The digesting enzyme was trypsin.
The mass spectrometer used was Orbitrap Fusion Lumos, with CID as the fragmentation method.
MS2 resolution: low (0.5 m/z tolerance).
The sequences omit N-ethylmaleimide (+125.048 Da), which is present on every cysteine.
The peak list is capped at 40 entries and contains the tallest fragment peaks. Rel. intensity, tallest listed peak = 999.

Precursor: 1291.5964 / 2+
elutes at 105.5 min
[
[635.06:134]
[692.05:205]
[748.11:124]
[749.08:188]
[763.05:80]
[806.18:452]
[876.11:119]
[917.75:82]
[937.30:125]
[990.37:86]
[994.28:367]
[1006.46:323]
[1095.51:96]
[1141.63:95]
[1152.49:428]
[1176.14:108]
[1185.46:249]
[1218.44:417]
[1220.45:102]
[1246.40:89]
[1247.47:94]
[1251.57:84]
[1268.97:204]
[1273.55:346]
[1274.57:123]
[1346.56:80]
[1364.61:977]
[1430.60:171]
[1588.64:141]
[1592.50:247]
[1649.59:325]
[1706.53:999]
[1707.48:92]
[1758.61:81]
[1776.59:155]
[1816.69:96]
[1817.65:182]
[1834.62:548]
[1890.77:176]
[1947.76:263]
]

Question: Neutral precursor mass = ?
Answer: 2581.178 Da [(m/z − 1.00728) × 2].

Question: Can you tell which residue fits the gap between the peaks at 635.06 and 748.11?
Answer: They sit 113.05 apart, and that matches leucine or isoleucine (L/I) (residue mass 113.08).

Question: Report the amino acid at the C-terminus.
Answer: R, arginine.

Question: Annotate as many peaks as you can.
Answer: 692.05 -> y6 | 749.08 -> y7 | 806.18 -> y8 | 937.30 -> y9 | 994.28 -> y10 | 1095.51 -> y11 | 1152.49 -> y12 | 1364.61 -> y14 | 1592.50 -> y15 | 1649.59 -> y16 | 1706.53 -> y17 | 1834.62 -> y18 | 917.75 -> y18(2+) | 1947.76 -> y19 | 1185.46 -> y23(2+) | 635.06 -> b6 | 748.11 -> b7 | 876.11 -> b8 | 990.37 -> b10 | 1218.44 -> b11 | 1430.60 -> b13 | 1588.64 -> b15 | 1776.59 -> b17 | 1890.77 -> b19 | 1346.56 -> y14-H2O | 1817.65 -> y18-NH3 | 1758.61 -> b17-H2O | 1816.69 -> b18-NH3 or y18-H2O | 1707.48 -> y17 M+1

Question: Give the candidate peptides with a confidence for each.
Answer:
1. VISGFMIQGGCPDGTGMGGPGYSIR - 99%

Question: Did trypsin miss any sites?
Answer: There are none.

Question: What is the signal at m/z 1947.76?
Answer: Ion: y19. m/z: 1947.76. Corresponds to the last 19 residues (IQGGCPDGTGMGGPGYSIR), charge 1+.